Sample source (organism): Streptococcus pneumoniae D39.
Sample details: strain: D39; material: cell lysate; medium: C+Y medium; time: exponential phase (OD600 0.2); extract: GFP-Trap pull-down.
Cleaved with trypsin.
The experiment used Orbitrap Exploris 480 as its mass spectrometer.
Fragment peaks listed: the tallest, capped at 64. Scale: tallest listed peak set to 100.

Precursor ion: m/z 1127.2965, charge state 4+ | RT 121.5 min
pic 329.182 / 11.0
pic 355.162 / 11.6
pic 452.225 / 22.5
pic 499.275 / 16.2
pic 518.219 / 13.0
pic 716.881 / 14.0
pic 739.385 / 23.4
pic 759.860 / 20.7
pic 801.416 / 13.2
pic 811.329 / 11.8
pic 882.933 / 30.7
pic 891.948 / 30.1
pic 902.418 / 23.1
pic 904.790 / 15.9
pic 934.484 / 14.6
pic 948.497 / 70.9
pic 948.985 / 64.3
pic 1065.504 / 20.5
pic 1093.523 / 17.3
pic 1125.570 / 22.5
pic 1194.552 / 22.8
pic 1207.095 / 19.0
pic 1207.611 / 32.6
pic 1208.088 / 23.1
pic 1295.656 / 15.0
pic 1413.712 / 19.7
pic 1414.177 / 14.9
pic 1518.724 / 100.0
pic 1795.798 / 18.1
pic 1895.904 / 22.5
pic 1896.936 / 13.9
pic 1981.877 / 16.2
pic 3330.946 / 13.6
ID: IRESNGVVYIYHTSYIPEQYINANYPNLEYYSSIYNR
Estimated confidence: fairly high
Lower-ranked matches: n/a
Mods: none | Chemical formula: C207H297N51O63 | Monoisotopic mass: 4505.1604 Da | Precursor mass error: -0.8 ppm | Backbone bonds with an ion: 10 of 36 | Organism: Streptococcus pneumoniae | Observed mass: 4505.157 Da
Assignments: y12 at 1518.724, b16^2+ at 948.497, b15-18^2+ at 882.933, b15^2+ at 891.948, y6 at 739.385, y9 at 1194.552, y3 at 452.225, b19^2+ at 1125.570, y12^2+ at 759.860, y8 at 1065.504, b12-18 at 1413.712, b20^2+ at 1207.095, y14 at 1795.798, b14-18^2+ at 801.416, internal PEQ at 355.162